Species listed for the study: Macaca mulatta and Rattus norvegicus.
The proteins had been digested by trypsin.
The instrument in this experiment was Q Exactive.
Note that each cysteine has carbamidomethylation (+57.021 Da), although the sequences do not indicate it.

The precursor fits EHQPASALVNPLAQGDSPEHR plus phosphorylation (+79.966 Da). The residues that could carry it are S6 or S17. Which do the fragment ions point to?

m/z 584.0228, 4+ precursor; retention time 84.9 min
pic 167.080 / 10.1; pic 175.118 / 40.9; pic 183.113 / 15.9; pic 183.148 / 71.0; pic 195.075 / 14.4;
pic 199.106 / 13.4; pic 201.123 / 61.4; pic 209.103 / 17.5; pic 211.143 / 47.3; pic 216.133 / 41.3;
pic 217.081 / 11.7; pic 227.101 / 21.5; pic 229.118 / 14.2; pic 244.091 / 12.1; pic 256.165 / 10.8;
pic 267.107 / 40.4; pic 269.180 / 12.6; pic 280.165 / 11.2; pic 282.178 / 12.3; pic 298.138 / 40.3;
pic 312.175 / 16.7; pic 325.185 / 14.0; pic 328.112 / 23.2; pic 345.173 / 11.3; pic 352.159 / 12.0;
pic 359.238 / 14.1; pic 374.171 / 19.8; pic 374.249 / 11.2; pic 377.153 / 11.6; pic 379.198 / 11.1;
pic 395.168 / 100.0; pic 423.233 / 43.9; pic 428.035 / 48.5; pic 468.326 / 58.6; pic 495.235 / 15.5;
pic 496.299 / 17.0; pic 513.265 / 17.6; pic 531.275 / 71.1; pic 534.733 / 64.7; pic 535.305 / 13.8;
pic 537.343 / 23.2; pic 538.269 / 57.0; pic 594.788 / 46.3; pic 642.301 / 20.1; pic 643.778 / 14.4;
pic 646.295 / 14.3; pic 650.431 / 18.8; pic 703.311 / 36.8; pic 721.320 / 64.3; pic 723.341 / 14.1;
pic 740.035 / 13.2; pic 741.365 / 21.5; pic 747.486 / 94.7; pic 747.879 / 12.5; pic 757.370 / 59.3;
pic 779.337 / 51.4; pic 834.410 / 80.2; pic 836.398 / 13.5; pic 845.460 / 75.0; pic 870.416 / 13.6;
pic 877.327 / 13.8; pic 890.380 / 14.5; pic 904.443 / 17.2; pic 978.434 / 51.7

Take y11^2+ at 643.778, b7 at 721.320 and b8 at 834.410: this evidence fits S17 and not S6. The modification lies on S17, hence EHQPASALVNPLAQGDS(+79.97)PEHR.

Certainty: 0.99
Peaks accounted for: y1 175.118 | y2 312.175 | y4 538.269 | y7 877.327 | y11^2+ 643.778 | b2 267.107 | b3 395.168 | b7 721.320 | b8 834.410 | y7-98 779.337 | y9-98 978.434 | y11-98^2+ 594.788 | b3-18 377.153 | b7-18 703.311 | b7-18^2+ 352.159 | int(PLA) 282.178 | int(NPL) 325.185